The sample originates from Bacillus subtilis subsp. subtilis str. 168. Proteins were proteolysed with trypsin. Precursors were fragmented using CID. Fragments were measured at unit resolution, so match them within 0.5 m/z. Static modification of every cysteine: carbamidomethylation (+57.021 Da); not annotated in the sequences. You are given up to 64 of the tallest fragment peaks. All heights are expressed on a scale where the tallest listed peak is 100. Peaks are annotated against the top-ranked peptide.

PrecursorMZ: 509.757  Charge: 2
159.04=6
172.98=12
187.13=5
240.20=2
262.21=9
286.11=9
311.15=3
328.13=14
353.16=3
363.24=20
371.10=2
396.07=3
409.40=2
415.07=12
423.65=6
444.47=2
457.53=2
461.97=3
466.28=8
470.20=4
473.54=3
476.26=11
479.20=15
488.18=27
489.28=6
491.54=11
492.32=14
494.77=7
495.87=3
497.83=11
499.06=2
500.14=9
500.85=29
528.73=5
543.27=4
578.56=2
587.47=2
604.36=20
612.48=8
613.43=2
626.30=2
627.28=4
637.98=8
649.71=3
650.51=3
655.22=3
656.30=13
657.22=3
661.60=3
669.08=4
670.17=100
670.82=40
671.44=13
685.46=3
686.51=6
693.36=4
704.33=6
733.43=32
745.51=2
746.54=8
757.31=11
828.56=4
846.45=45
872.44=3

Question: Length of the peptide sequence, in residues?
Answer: 8 amino acid residues.

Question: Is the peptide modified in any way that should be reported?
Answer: Yes. To report: carbamylation on the N-terminus.

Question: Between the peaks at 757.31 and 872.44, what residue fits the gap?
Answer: Here the gap is 115.13, a match for aspartate (D) with its residue mass of 115.03.

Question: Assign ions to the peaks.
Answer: b1 at 172.98, y2 at 262.21, b2 at 286.11, y3 at 363.24, b3 at 415.07, y4 at 476.26, precursor-H2O^2 at 500.85, b4 at 543.27, y5 at 604.36, b5 at 656.30, b5 isotope at 657.22, y6 at 733.43, b6 at 757.31, y7-H2O at 828.56, y7 at 846.45, b7 at 872.44

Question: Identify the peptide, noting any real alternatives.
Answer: (+43.01)-ELEQLTDK, probability 0.90

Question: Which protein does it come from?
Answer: 5-methyltetrahydropteroyltriglutamate--homocysteine methyltransferase (metE, P80877), residues 399 to 406.